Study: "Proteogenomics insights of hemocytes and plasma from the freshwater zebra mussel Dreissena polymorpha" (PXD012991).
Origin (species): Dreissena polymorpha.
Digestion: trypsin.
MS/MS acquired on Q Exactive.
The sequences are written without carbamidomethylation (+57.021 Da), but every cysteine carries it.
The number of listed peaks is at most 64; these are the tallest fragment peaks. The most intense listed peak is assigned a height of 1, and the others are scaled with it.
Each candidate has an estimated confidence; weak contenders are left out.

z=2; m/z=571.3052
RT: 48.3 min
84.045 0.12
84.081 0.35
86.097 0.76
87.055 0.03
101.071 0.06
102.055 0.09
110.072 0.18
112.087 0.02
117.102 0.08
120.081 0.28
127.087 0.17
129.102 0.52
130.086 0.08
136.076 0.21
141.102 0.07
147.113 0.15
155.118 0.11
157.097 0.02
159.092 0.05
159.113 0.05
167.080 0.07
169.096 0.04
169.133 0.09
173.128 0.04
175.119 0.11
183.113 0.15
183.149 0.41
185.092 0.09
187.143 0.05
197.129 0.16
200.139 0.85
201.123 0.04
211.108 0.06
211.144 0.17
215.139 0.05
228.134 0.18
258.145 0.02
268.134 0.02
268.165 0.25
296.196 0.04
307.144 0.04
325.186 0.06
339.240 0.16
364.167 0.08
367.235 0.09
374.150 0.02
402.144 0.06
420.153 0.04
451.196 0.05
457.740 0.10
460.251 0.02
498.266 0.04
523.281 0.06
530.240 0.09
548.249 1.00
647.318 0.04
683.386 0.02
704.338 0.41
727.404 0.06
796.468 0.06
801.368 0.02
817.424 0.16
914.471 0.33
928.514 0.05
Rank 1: NLPLGVPSGCK [99%]
Mods: only the fixed ones | Precursor error: -0.2 ppm | Bond coverage: 9 of 10 | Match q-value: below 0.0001 | Protein match: Uncharacterized protein (DPMN_124367, A0A9D4GVG5) | Residues: 447-457 | Organism: Dreissena polymorpha | Neutral mass: 1140.596 Da | Order taken from the database: N1-L2
Annotated peaks: [(84.08, "K-NH3 immonium"), (86.10, "L/I immonium"), (87.06, "a(1)"), (129.10, "y(1)-H2O"), (130.09, "y(1)-NH3"), (147.11, "y(1)"), (157.10, "int. GV"), (167.08, "int. PS-H2O"), (169.13, "int. VP-CO"), (183.15, "int. LP-CO"), (185.09, "int. PS"), (197.13, "int. VP"), (200.14, "a(2)"), (211.11, "b(2)-NH3"), (211.14, "int. LP"), (228.13, "b(2)"), (268.17, "int. PLG"), (307.14, "y(2)"), (325.19, "b(3)"), (364.17, "y(3)"), (367.24, "int. PLGV"), (402.14, "int. PSGC"), (451.20, "y(4)"), (457.74, "y(9)++"), (530.24, "y(5)-H2O"), (548.25, "y(5)"), (647.32, "y(6)"), (704.34, "y(7)"), (817.42, "y(8)"), (914.47, "y(9)")]